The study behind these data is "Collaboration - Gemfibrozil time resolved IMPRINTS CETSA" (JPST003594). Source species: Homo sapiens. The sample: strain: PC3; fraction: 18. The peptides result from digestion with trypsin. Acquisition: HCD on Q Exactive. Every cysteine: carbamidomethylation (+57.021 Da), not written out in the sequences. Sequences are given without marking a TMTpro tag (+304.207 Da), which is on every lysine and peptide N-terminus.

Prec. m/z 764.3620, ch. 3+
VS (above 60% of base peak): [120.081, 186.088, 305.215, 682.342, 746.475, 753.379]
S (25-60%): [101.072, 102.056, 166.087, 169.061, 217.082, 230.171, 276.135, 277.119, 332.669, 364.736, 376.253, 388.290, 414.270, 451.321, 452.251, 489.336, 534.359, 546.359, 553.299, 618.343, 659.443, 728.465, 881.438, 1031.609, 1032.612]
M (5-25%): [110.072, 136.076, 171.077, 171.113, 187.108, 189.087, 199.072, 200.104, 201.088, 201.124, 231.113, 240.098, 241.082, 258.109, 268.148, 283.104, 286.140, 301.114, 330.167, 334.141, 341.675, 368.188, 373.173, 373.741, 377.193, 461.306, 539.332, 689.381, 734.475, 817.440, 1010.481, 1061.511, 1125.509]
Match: M(+15.99)TEAQEDGQSTSELIGQF
Confidence: 90%
PTMs: oxidation on M1 | Matched intensity: 42% | Bond coverage: 8 of 17 | Source protein: Endoplasmin (HSP90B1, P14625) | Protein positions: 178-195 | Taxon: Homo sapiens | Stretches of unproven order: G8-Q17
Assigned peaks: y1 at 166.09, b1 at 452.25, b2 at 553.30, b3 at 682.34, b4 at 753.38, b5 at 881.44, b6 at 1010.48, b7 at 1125.51, y2-H2O at 276.14, y2-NH3 at 277.12, y3-NH3 at 334.14, b3-CH4SO at 618.34, b4-CH4SO at 689.38, b5-CH4SO at 817.44, b7-CH4SO at 1061.51, internal DGQ at 301.11, internal SEL at 330.17, immonium Q at 101.07, immonium E at 102.06, immonium F at 120.08, cleaved tag at 305.22